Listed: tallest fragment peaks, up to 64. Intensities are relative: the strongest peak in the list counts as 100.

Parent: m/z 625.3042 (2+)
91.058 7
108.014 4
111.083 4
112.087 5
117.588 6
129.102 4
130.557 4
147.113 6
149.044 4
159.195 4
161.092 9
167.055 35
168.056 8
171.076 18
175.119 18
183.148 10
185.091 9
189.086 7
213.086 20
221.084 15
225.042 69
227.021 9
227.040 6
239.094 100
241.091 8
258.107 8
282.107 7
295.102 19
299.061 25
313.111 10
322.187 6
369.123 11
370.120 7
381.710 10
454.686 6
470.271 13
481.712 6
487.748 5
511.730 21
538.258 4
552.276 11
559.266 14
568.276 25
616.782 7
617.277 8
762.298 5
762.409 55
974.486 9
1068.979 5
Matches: {"TSSPDPLTEFR": "secure, 99%"}
PTMs: none
Calculated monoisotopic mass: 1248.5986 Da
Precursor error: -3.8 ppm
Bond coverage: 6 of 10
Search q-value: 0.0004
Protein's organism: Nitrospira moscoviensis
Neutral mass: 1248.594 Da
Explained peaks: y_6+ = 762.409 | b_2-H2O+ = 171.076 | y_1+ = 175.119 | y_4+ = 552.276 | y_6++ = 381.710 | y_8+ = 974.486 | a_2+ = 161.092 | b_3-H2O+ = 258.107 | b_2+ = 189.086 | y_2+ = 322.187 | y_8++ = 487.748 | imm(R-NH3) = 112.087

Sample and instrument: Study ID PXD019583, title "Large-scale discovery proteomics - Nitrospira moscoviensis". Material from Nitrospira moscoviensis was analysed. Sample details: run type: fraction series; strain: M-1; genome: NZ_CP011801.1; material: cells; medium: NOB mineral salts medium with nitrite; setting: membrane bioreactor, steady state; extract: soluble protein fraction, high pH reversed-phase fractionated; fraction: high pH fraction 2. The digest was prepared with trypsin. The instrument used was Q Exactive.